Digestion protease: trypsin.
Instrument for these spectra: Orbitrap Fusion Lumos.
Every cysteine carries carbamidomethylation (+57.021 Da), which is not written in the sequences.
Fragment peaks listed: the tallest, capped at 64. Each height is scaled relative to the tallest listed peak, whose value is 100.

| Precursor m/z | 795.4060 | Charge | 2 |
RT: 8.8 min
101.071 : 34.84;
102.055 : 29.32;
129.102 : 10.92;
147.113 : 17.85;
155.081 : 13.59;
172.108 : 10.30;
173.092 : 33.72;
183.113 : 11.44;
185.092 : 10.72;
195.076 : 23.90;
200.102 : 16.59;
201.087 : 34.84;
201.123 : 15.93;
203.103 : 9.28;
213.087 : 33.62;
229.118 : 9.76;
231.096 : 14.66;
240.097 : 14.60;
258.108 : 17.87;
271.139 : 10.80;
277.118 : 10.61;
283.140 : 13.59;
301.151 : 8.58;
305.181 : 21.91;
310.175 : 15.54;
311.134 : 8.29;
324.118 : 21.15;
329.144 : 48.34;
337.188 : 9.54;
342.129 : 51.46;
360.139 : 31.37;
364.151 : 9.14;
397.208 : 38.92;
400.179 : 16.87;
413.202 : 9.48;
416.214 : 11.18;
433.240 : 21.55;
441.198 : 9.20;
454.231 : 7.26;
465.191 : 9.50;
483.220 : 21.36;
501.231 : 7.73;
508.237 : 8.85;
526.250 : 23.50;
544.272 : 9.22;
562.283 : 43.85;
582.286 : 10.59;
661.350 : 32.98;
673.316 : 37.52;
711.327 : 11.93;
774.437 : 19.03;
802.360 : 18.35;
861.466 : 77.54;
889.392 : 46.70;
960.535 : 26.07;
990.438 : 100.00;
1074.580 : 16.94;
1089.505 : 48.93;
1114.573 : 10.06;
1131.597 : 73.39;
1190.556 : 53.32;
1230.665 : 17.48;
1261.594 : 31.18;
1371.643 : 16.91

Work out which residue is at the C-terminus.
That is lysine (K).

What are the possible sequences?
ETEVGNVSLVEQSAK - 0.99

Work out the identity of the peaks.
101.071: imm Q
102.055: a1
129.102: y1-H2O
147.113: y1
201.123: y2-NH3
203.103: a2
213.087: b2-H2O
229.118: internal-EV
231.096: b2
240.097: internal-EQ-H2O
258.108: internal-EQ
271.139: internal-VGN
283.140: internal-NVS-H2O
301.151: internal-NVS
305.181: y3
342.129: b3-H2O
360.139: b3
400.179: internal-EVGN
416.214: y4-NH3
433.240: y4
441.198: b4-H2O
544.272: y5-H2O
562.283: y5
661.350: y6
711.327: b7-H2O
774.437: y7
861.466: y8
960.535: y9
1074.580: y10
1114.573: y11-NH3
1131.597: y11
1230.665: y12

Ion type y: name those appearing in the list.
y1, y3, y4, y5, y6, y7, y8, y9, y10, y11 and y12.

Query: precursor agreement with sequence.
Theoretical m/z = 795.4045, thus error = +1.9 ppm.

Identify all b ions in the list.
b2 and b3.

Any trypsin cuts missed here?
Missed sites: 0.